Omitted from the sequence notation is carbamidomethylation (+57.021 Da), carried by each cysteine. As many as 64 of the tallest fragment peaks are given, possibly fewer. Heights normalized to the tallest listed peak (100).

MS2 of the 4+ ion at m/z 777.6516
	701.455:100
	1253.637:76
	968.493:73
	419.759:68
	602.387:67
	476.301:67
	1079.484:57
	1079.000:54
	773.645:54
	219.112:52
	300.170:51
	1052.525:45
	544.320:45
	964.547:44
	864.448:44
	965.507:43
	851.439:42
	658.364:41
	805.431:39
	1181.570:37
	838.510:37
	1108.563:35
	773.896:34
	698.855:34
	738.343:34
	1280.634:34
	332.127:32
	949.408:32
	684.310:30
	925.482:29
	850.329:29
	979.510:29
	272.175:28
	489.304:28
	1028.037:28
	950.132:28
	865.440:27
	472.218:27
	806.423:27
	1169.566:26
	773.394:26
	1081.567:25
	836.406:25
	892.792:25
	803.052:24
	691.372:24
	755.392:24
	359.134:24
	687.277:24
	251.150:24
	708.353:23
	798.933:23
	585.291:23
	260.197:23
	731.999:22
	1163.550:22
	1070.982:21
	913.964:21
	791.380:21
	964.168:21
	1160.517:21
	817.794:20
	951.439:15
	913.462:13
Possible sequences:
- FAVNHDEKLDLNDSKWEDIHVITGALK | 99%
Mods: none | Calculated mass: 3106.5724 Da | Precursor mass error: +1.6 ppm | Intensity explained: 42% | Bond coverage: 14 of 26 | Stretches of unproven order: F1-A2, V3-N4, H5-D6, E7-D10, S14-K15, W16-D18, T23-A25, L26-K27
Annotated peaks: 701.455 (y7), 419.759 (y8++), 602.387 (y6), 476.301 (y9++), 1079.000 (b18++), 773.645 (prec-NH3++++ isotope), 219.112 (b2), 300.170 (b3-H2O), 838.510 (y8), 773.896 (prec-NH3++++ 2nd isotope), 698.855 (b12++), 684.310 (b6), 489.304 (y5), 950.132 (b25+++), 1169.566 (b10), 773.394 (prec-NH3++++), 892.792 (y23+++), 803.052 (b20+++), 691.372 (y12++), 798.933 (y14++), 585.291 (b10++), 260.197 (y2), 913.964 (y16++ isotope), 913.462 (y16++)

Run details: Origin (species): Homo sapiens. The sample: strain: LoVo. Digest: trypsin. Fragmented using HCD.